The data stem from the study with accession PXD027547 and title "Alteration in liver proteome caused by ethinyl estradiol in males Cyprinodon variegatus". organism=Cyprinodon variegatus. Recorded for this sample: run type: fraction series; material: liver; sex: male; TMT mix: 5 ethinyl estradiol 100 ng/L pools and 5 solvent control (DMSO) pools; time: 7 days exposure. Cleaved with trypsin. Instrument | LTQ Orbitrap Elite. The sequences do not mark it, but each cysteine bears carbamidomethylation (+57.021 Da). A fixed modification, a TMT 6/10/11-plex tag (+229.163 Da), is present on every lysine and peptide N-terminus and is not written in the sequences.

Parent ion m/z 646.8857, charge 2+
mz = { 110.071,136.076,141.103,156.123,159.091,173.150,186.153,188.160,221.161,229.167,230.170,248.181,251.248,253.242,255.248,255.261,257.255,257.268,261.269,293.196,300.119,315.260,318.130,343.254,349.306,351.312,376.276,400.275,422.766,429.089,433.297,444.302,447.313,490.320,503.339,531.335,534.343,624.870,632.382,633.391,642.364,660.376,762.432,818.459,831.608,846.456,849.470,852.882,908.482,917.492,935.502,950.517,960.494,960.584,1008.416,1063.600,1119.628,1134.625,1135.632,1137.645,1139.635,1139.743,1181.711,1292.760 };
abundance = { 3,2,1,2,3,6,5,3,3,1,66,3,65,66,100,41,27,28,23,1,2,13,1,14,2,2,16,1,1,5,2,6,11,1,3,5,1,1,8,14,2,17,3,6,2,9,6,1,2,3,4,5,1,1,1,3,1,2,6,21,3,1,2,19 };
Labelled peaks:
- y1, 376.276
- y2, 447.313
- y3, 633.391
- y4, 762.432
- y5, 849.470
- y6, 950.517
- b1, 343.254
- b2, 444.302
- b3, 531.335
- b4, 660.376
- b5, 846.456
- b6, 917.492
- b4-H2O, 642.364
- a1, 315.260
- a3, 503.339
- a4, 632.382
- a5, 818.459
- precursor, 1292.760
- W immonium, 159.091
- tag ion, 230.170
Match: LTSEWAK (confidence 99%)
Modifications: only the fixed ones | Chemical formula: C54[13C]8H99N11[15N]2O16 | Monoisotopic mass: 1291.7542 Da | Precursor mass error: +2.1 ppm | Matched intensity: 34% | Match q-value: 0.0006